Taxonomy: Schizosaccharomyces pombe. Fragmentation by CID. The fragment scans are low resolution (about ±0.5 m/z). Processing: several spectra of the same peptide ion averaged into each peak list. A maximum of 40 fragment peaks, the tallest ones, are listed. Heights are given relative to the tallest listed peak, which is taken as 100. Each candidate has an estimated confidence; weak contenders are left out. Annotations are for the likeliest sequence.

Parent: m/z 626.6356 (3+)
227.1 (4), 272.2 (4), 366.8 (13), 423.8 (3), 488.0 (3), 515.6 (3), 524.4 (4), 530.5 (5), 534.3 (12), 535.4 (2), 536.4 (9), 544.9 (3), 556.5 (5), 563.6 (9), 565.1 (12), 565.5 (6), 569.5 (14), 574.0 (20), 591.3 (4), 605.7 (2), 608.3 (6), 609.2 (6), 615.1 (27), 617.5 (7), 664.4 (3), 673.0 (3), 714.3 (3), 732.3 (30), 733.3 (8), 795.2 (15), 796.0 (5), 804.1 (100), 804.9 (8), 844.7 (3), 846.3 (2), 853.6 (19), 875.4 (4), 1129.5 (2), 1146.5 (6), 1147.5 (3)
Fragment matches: 804.1 (y15^2+), 732.3 (y6), 574.0 (b12^2+), 853.6 (y16^2+), 795.2 (b16^2+ or y15-H2O^2+), 569.5 (y16^3+), 366.8 (y6^2+), 565.1 (b12-H2O^2+), 534.3 (y4), 733.3 (y6 13C), 1146.5 (b12), 673.0 (b14^2+), 423.8 (y7^2+), 544.9 (y10^2+), 1147.5 (b12 13C), 714.3 (y6-H2O), 535.4 (y4 13C), 846.3 (y7)
Best hit: TAVPGHVQQGGNPTPM(ox)DR (firm, 99%)
Modified residues: oxidation on M16 | Chemical formula: C77H124N26O27S | Monoisotopic mass: 1876.8850 Da | Backbone bonds with an ion: 6 of 17